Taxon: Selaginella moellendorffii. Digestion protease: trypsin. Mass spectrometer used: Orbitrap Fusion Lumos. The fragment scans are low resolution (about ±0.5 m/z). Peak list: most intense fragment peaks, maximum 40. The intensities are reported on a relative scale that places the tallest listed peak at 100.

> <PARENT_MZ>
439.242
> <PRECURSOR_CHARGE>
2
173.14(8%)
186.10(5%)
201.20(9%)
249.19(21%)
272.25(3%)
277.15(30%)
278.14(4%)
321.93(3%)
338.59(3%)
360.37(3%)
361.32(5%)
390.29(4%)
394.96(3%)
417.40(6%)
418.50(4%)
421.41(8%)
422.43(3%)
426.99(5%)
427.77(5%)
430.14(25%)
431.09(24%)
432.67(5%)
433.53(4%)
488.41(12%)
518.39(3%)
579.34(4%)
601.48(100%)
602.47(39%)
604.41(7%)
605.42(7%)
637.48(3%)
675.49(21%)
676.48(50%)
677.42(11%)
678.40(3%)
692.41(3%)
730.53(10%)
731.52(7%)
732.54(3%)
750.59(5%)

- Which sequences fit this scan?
  FELQNVK
Est. probability: 98%
Close rivals: none in contention

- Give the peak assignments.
  249.19 = a2, 277.15 = b2, 360.37 = y3, 390.29 = b3, 430.14 = precursor-H2O 2+, 488.41 = y4, 518.39 = b4, 601.48 = y5, 602.47 = y5 iso1, 604.41 = a5, 730.53 = y6

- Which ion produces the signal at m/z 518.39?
  Ion: b4. m/z: 518.39. Corresponds to the first 4 residues (FELQ), charge 1+.